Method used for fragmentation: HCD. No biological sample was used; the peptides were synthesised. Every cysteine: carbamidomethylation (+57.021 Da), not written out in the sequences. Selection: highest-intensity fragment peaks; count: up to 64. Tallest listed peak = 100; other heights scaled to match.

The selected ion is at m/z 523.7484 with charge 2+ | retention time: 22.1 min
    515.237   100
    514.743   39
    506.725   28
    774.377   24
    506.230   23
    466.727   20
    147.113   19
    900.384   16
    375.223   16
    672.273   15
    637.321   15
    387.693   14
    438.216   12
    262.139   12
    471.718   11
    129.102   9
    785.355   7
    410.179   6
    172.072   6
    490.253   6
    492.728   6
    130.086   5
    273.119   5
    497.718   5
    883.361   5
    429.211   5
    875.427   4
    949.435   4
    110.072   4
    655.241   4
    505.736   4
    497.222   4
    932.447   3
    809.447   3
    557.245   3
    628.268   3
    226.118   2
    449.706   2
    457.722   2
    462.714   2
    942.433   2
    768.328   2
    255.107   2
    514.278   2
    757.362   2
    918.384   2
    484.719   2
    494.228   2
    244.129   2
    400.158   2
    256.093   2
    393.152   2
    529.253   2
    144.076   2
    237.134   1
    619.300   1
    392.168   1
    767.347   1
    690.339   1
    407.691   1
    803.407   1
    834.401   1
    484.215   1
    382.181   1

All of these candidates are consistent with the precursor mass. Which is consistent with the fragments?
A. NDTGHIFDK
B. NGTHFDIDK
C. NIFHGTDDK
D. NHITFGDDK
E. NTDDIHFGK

Candidate B. Tally of matched b and y ions: 6 for A, 18 for B, 7 for C, 6 for D and 4 for E.

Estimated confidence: almost certain
Annotated peaks: 110.072 imm H; 129.102 y1-H2O; 130.086 y1-NH3; 144.076 a2; 147.113 y1; 172.072 b2; 244.129 y2-H2O; 255.107 b3-H2O; 256.093 b3-NH3; 262.139 y2; 273.119 b3; 375.223 y3; 382.181 a4; 387.693 y6²⁺; 392.168 b4-H2O; 393.152 b4-NH3; 410.179 b4; 429.211 y7-H2O²⁺; 438.216 y7²⁺; 457.722 y8-H2O²⁺; 466.727 y8²⁺; 490.253 y4; 514.743 p-H2O²⁺; 515.237 p-NH3²⁺; 529.253 a5; 557.245 b5; 637.321 y5; 655.241 b6-NH3; 672.273 b6; 757.362 a7; 767.347 b7-H2O; 768.328 b7-NH3; 774.377 y6; 785.355 b7; 875.427 y7; 883.361 b8-NH3; 900.384 b8; 932.447 y8